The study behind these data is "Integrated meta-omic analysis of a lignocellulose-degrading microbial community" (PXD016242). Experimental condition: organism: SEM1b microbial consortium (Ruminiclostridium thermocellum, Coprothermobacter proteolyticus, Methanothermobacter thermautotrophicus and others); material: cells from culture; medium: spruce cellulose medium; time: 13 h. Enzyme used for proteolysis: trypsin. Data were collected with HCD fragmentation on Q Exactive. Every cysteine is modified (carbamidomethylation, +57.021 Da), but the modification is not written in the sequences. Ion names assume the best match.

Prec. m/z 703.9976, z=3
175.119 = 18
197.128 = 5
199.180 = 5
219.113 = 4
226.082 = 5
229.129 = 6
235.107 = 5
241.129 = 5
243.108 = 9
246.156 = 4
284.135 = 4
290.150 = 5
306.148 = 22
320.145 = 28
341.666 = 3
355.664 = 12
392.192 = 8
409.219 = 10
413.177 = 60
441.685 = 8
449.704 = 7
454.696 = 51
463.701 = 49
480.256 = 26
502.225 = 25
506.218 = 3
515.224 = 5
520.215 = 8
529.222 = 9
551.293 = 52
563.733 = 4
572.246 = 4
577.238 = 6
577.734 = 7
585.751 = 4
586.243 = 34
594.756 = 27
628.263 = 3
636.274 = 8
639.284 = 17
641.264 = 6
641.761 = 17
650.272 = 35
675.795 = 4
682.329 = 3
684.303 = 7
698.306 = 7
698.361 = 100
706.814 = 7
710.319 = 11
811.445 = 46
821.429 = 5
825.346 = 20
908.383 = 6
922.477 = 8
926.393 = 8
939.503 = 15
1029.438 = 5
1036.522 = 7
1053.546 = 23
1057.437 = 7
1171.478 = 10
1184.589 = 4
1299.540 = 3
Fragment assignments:
ion	m/z
y1	175.12
y2	246.16
y3	409.22
y4	480.26
y5	551.29
y6	698.36
y7	811.45
y8	939.50
y9	1053.55
y10	1184.59
b4	502.23
b5	639.28
b5(2+)	320.15
b6	710.32
b6(2+)	355.66
b7	825.35
b7(2+)	413.18
b8	926.39
b8(2+)	463.70
b9	1057.44
b9(2+)	529.22
b10	1171.48
b10(2+)	586.24
b11	1299.54
b11(2+)	650.27
b12(2+)	706.81
y2-NH3	229.13
y3-NH3	392.19
y8-NH3	922.48
y9-NH3	1036.52
b2-NH3	241.13
b8-H2O	908.38
b8-H2O(2+)	454.70
b9-H2O(2+)	520.22
b10-H2O(2+)	577.24
b10-NH3(2+)	577.73
b11-H2O(2+)	641.26
b11-NH3(2+)	641.76
b12-NH3(2+)	698.31
a6	682.33
a9	1029.44
internal-FA	219.11
internal-AY	235.11
internal-NQ	243.11
internal-FAA	290.15
Best candidate: TREDHADTMNQLFAAYAR (firm, 99%)
PTMs: none
Precursor error: +0.6 ppm
Explained intensity: 86%
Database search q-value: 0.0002
Neutral mass: 2108.971 Da